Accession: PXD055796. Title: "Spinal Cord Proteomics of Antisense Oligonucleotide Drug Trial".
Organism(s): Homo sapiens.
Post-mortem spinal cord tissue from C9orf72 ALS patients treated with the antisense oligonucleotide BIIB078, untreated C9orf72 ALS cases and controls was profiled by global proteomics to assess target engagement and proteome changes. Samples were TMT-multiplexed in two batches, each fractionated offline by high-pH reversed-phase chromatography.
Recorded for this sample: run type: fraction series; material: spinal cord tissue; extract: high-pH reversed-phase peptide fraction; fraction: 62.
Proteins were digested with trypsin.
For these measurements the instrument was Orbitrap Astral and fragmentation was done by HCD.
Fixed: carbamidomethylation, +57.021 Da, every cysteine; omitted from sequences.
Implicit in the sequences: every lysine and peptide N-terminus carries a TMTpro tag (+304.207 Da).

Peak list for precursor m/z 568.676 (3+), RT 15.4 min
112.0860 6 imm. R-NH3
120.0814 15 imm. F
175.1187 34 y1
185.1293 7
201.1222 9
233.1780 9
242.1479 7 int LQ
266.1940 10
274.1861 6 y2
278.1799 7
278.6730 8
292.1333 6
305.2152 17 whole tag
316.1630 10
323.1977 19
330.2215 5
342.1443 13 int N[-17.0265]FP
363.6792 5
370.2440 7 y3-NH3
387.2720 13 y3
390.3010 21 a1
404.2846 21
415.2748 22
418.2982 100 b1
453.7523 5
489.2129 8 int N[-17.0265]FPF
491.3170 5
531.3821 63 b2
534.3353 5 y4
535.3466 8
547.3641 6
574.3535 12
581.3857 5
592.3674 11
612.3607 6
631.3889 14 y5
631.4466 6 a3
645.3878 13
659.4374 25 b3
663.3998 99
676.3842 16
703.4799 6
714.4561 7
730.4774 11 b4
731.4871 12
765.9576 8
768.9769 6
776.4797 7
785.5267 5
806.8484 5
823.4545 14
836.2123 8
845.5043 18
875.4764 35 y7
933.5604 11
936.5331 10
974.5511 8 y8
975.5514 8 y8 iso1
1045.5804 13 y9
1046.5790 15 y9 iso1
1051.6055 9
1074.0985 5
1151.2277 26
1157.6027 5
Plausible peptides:
#1 ILQAVN[-17.0265]FPFLVR (confidence 0.75)